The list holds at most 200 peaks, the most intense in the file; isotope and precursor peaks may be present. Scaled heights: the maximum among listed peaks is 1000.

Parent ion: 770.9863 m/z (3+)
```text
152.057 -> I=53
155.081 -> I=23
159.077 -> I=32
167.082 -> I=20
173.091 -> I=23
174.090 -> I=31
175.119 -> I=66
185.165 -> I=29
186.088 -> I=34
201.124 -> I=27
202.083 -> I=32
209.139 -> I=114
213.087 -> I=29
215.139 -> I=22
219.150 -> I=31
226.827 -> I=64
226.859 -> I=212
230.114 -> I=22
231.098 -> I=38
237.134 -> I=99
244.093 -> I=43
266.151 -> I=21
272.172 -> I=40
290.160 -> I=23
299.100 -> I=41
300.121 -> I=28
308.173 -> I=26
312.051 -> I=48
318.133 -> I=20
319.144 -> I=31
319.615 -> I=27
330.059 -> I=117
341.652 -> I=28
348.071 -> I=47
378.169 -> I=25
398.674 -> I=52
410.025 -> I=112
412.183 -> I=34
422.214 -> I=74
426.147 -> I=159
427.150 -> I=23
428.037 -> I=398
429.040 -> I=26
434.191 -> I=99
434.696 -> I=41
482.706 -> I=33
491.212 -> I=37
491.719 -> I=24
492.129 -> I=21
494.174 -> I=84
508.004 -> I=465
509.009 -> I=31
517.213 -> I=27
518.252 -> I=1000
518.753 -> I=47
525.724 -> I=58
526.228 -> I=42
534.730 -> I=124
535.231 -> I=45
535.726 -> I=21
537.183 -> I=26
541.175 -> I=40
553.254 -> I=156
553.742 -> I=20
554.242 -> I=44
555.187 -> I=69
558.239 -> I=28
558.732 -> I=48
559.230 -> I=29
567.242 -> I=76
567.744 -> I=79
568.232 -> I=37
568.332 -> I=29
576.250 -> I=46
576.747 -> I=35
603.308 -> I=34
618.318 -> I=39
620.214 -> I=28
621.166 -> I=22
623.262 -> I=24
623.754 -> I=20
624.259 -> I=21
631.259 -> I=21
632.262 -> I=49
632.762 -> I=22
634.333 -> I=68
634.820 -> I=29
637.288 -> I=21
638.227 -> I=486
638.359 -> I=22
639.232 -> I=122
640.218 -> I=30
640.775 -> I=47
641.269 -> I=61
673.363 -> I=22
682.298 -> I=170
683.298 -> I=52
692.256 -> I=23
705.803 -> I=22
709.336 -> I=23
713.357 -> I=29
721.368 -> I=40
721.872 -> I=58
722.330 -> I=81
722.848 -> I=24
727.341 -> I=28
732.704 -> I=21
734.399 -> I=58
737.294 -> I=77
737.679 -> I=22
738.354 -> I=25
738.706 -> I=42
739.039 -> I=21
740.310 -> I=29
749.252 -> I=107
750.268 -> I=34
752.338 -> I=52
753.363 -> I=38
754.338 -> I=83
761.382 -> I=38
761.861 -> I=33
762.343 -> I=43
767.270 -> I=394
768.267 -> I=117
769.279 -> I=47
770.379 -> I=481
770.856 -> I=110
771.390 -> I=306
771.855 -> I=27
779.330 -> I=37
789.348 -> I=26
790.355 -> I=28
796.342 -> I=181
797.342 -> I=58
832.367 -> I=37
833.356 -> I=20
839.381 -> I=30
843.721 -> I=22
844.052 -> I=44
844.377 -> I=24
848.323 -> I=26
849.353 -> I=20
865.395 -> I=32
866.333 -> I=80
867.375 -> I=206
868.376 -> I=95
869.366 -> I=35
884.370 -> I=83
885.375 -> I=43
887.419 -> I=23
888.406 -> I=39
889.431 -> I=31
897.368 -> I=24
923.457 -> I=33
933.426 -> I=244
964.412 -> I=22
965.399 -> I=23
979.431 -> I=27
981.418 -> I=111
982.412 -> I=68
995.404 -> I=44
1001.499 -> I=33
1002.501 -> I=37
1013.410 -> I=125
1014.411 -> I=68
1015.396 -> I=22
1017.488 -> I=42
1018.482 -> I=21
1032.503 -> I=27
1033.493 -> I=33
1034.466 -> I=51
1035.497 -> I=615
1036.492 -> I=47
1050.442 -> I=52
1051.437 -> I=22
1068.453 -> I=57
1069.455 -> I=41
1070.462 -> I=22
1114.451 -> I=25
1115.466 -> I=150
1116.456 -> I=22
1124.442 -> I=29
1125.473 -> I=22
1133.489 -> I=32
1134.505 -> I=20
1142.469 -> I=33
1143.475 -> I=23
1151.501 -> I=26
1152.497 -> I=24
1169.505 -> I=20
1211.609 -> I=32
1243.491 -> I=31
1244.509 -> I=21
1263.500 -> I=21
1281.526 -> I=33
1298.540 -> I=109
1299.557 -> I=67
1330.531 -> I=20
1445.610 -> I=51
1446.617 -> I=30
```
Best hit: HVANMENANSTEFVPDC[+305.0682]K, probability 70%
Ion assignments:
- 209.139: a2
- 237.134: b2
- 290.160: b3-18
- 308.173: b3
- 341.652: b6^2+
- 378.169: internal TEF
- 398.674: b7^2+
- 422.214: b4
- 434.191: b8^2+
- 434.696: b8^2+ isotope
- 482.706: b9-17^2+
- 491.212: b9^2+
- 525.724: b10-18^2+
- 526.228: b10-18^2+ isotope
- 534.730: b10^2+
- 535.231: b10^2+ isotope
- 537.183: y2-18
- 553.254: b5
- 555.187: y2
- 576.250: b11-18^2+
- 576.747: b11-18^2+ isotope
- 621.166: internal PDC[+305.0682]
- 640.775: b12-18^2+
- 641.269: b12-17^2+
- 682.298: b6
- 683.298: b6 isotope
- 749.252: y4-18
- 767.270: y4
- 768.267: y4 isotope
- 796.342: b7
- 797.342: b7 isotope
- 839.381: a8
- 848.323: y5-18
- 866.333: y5
- 867.375: b8
- 868.376: b8 isotope
- 981.418: b9
- 982.412: b9 isotope
- 995.404: y6-18
- 1013.410: y6
- 1014.411: y6 isotope
- 1050.442: b10-18
- 1051.437: b10-18 isotope
- 1068.453: b10
- 1069.455: b10 isotope
- 1070.462: b10 2nd isotope
- 1124.442: y7-18
- 1151.501: b11-18
- 1152.497: b11-18 isotope
- 1169.505: b11
- 1243.491: y8
- 1281.526: b12-17
- 1298.540: b12
- 1330.531: y9
- 1445.610: b13
- 1446.617: b13 isotope

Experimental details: The sample derives from Escherichia coli. Experimental condition: material: cells. Proteolysis was carried out with trypsin. Fragmentation was done with HCD.